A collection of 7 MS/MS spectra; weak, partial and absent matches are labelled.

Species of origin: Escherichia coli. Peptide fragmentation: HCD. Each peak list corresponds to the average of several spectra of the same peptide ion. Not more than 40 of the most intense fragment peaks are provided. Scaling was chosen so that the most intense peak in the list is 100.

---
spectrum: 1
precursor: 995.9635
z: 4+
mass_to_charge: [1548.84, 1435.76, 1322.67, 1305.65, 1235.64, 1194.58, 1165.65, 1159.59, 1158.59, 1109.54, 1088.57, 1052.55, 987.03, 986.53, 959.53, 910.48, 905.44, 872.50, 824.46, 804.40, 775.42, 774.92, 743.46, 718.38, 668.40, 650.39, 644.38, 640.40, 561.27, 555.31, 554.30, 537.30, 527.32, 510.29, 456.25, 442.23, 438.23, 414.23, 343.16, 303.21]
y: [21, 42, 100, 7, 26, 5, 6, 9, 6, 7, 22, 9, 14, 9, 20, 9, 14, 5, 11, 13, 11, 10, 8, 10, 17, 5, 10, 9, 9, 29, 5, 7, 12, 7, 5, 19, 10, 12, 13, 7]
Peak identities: 561.27 [y5], 804.40 [y8 +SGV], 905.44 [y9 +T], 1109.54 [y11 +GF]
Putative peptide: NTDFFGLVDGLN(deam)FAVQYQGKN(deam)GNPSGEGFTSGVTNNGR
Conf.: doubtful
Lower-ranked matches: N(deam)TDFFGLVDGLNFAVQYQGKN(deam)GNPSGEGFTSGVTNNGR (doubtful); NTDFFGLVDGLNFAVQYQGKN(deam)GN(deam)PSGEGFTSGVTNNGR (doubtful)

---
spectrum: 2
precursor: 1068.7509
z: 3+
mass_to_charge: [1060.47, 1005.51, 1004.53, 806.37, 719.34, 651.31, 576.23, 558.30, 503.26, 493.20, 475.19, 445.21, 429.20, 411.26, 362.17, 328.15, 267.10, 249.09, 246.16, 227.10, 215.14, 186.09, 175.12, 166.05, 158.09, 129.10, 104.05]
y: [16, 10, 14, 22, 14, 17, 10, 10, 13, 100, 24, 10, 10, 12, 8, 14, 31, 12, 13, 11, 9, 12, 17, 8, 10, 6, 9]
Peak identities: 175.12 [y1 +R], 246.16 [y2 +A], 503.26 [y4 +EQ], 719.34 [y6 +SE], 806.37 [y7 +S], 186.09 [b2 +NA], 1060.47 [y10-CH4SO], 158.09 [a2], 104.05 [immonium M]
Putative peptide: NASNDGSEGMLGAGTGMDAN(deam)GGN(deam)GNM(ox)SSEEQAR
Conf.: doubtful
Lower-ranked matches: NASN(deam)DGSEGM(ox)LGAGTGMDAN(deam)GGNGNMSSEEQAR (doubtful); NASN(deam)DGSEGMLGAGTGM(ox)DAN(deam)GGNGNMSSEEQAR (doubtful); NASN(deam)DGSEGMLGAGTGMDAN(deam)GGNGNM(ox)SSEEQAR (doubtful)

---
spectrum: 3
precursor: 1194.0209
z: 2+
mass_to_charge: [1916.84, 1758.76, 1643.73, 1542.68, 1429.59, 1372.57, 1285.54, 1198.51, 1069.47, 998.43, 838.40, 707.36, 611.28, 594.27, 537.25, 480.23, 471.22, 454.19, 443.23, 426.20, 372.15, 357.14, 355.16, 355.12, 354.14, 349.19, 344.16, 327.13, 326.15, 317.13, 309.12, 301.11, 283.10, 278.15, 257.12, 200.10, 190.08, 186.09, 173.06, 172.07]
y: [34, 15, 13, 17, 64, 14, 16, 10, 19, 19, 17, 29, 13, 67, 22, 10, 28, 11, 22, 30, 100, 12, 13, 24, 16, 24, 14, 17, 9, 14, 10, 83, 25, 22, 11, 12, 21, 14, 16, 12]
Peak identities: 278.15 [y2 +MK], 349.19 [y3 +A], 480.23 [y4 +M], 537.25 [y5 +G], 594.27 [y6 +G], 707.36 [y7 +L], 838.40 [y8 +M], 998.43 [y9 +C(cam)], 1069.47 [y10 +A], 1198.51 [y11 +E], 1285.54 [y12 +S], 1372.57 [y13 +S], 1429.59 [y14 +G], 1542.68 [y15 +I], 1643.73 [y16 +T], 1758.76 [y17 +N(deam)], 1916.84 [y19 +GT], 173.06 [b2 +N(deam)G], 301.11 [b3 +Q], 372.15 [b4 +A], 471.22 [b5 +V], 283.10 [b3-H2O], 354.14 [b4-H2O], 355.12 [b4-NH3], 454.19 [b5-NH3], 611.28 [b7-H2O], 344.16 [a4], 443.23 [a5], 186.09 [internal GQ], 200.10 [internal QA], 257.12 [internal GQA], 317.13 [internal GGMA]
Putative peptide: N(deam)GQAVGTN(deam)TIGSSEAC(cam)MLGGMAMK
Conf.: confident
Modifications: deamidation on N1, deamidation on N8 and carbamidomethylation on C16
Backbone bonds with an ion: 20 of 23
Residues whose order the peaks leave open: N1-G2, G6-T7, M23-K24

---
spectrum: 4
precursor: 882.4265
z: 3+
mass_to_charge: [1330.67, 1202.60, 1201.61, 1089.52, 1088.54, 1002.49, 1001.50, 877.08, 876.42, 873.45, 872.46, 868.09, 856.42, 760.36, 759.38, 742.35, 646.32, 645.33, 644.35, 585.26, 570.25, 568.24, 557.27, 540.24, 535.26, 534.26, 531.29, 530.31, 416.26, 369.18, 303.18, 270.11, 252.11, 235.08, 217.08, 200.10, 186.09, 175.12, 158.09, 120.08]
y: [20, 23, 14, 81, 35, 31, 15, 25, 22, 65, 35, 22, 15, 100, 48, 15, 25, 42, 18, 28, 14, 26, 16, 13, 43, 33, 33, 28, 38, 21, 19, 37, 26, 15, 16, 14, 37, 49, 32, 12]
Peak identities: 175.12 [y1 +R], 303.18 [y2 +Q], 416.26 [y3 +L], 531.29 [y4 +N(deam)], 645.33 [y5 +N], 760.36 [y6 +N(deam)], 873.45 [y7 +I], 1002.49 [y8 +E], 1089.52 [y9 +S], 1202.60 [y10 +L], 1330.67 [y12 +GA], 186.09 [b2 +NA], 585.26 [b6], 856.42 [b9 +SLA], 568.24 [b6-NH3], 158.09 [a2], 557.27 [a6], 876.42 [parent-H2O^3], 200.10 [internal AQ], 217.08 [internal SE]
Putative peptide: NANDGISLAQTTEGALSEIN(deam)NN(deam)LQR
Conf.: tentative
Lower-ranked matches: NANDGISLAQTTEGALSEINN(deam)N(deam)LQR (doubtful); NANDGISLAQTTEGALSEIN(deam)N(deam)NLQR (doubtful)

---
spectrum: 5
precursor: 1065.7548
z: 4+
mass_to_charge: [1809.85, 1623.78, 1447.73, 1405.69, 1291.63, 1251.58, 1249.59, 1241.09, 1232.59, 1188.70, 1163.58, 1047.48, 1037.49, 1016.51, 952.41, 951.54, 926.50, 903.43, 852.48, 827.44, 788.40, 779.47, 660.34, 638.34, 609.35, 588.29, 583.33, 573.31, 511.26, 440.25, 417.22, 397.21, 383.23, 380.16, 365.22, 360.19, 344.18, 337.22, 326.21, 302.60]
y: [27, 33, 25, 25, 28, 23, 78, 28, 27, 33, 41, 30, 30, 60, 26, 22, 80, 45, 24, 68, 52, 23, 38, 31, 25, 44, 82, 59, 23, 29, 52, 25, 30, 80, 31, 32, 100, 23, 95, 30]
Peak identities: 417.22 [y3 +NQR], 573.31 [y5 +GV], 660.34 [y6 +S], 788.40 [y7 +Q], 903.43 [y8 +D], 1016.51 [y9 +L], 1163.58 [y10 +F], 1291.63 [y11 +Q], 1405.69 [y12 +N], 1623.78 [y14 +AF], 1809.85 [y16 +AD], 1249.59 [y23^2], 1232.59 [b12], 1241.09 [y23-NH3^2], 383.23 [internal VSVP]
Putative peptide: NASLGEMITN(deam)LSGMGVSVPNGFATTADAFNQFLDQSGVNQR
Conf.: tentative
Lower-ranked matches: N(deam)ASLGEMITNLSGMGVSVPNGFATTADAFNQFLDQSGVNQR (doubtful); NASLGEMITNLSGMGVSVPN(deam)GFATTADAFNQFLDQSGVNQR (doubtful)
Organism: Escherichia coli

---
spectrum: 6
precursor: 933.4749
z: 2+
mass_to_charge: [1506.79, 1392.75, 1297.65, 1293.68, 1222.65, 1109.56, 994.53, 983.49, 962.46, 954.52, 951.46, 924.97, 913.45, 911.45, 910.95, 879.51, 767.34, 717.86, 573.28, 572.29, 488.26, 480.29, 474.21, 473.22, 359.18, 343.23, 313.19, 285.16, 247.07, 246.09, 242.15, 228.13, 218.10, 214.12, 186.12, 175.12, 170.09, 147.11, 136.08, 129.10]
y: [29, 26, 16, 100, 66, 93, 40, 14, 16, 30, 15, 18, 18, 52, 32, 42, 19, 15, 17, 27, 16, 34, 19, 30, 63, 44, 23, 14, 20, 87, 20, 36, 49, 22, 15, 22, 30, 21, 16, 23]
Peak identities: 147.11 [y1 +K], 343.23 [y3 +PV], 480.29 [y4 +H], 879.51 [y8], 994.53 [y9 +N(deam)], 1109.56 [y10 +N(deam)], 1222.65 [y11 +L], 1293.68 [y12 +A], 1392.75 [y13 +V], 246.09 [b2 +NM], 359.18 [b3 +I], 474.21 [b4 +N(deam)], 129.10 [y1-H2O], 218.10 [a2], 924.97 [parent-NH3^2], 242.15 [internal LQ]
Putative peptide: NMIN(deam)VALN(deam)N(deam)GTLQHPVK
Conf.: fairly confident
Lower-ranked matches: N(deam)MINVALN(deam)N(deam)GTLQHPVK (doubtful)
Modifications: deamidation on N4, deamidation on N8 and deamidation on N9
Backbone bonds with an ion: 11 of 16
Organism: Escherichia coli
Residues whose order the peaks leave open: N1-M2, G10-Q13, P15-V16

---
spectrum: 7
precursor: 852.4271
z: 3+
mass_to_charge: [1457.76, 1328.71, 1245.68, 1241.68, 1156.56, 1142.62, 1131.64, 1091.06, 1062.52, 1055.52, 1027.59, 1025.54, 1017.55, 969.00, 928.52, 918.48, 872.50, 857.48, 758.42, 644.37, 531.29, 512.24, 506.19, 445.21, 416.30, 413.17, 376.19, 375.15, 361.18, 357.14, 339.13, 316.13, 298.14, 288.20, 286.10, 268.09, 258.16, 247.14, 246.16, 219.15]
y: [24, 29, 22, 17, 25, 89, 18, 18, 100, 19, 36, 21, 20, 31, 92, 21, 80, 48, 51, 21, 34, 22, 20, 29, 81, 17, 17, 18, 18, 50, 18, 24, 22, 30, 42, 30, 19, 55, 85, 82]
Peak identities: 416.30 [y3 +LRK], 872.50 [y7], 1131.64 [y9 +MK], 1245.68 [y10 +N], 918.48 [y15^2], 969.00 [y16^2 +T], 1025.54 [y17^2 +L], 1091.06 [y18^2 +M], 375.15 [b4], 506.19 [b5 +M], 758.42 [y6-NH3], 286.10 [b3-H2O], 357.14 [b4-H2O]
Putative peptide: N(deam)STAMLTTFNEVNMKPIMDLRK
Conf.: fairly confident
Modifications: deamidation on N1
Backbone bonds with an ion: 8 of 21
Organism: Escherichia coli
Residues whose order the peaks leave open: N1-A4, T8-V12, M14-K15, P16-D19, L20-K22